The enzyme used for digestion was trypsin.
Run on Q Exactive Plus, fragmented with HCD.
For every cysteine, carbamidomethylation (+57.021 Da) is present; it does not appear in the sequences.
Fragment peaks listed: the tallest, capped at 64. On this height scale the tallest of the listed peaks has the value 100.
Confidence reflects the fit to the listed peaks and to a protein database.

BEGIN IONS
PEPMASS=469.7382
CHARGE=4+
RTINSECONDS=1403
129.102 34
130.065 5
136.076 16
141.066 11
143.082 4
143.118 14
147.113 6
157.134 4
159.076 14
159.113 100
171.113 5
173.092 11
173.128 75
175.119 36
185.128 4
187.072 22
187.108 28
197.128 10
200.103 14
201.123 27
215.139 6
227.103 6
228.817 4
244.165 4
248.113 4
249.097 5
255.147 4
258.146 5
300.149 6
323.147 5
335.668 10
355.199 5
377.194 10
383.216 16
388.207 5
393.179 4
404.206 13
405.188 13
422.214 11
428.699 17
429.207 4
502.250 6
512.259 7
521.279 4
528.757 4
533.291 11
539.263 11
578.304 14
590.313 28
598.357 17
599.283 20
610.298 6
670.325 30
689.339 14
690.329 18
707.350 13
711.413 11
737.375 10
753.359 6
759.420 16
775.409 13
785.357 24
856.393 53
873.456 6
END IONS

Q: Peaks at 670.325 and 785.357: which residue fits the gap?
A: Gap of 115.032 observed, consistent with residue mass 115.027 for aspartate (D).

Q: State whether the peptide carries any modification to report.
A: No modification to report.

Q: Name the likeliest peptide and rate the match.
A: QHGVVGEITVADASEAHR (prob. 99%)

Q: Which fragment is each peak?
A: y1 at 175.119, b2-H2O at 248.113, b2-NH3 at 249.097, y5^2 at 300.149, b3 at 323.147, y6^2 at 335.668, y3 at 383.216, y7^2 at 393.179, b4-H2O at 404.206, b4-NH3 at 405.188, b4 at 422.214, y8^2 at 428.699, y4 at 512.259, b5 at 521.279, y10^2 at 528.757, b6 at 578.304, y5 at 599.283, y6 at 670.325, b7-H2O at 689.339, b7-NH3 at 690.329, b7 at 707.350, y7 at 785.357, y8 at 856.393

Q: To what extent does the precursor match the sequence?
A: Computed m/z 469.7381, giving +0.1 ppm error.

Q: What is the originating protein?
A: prephenate dehydrogenase (CCNA_02307, A0A0H3CA35), residues 29 to 46.

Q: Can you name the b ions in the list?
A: b3, b4, b5, b6 and b7.

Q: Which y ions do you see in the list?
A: y1, y3, y4, y5, y6, y7, y8 and y10.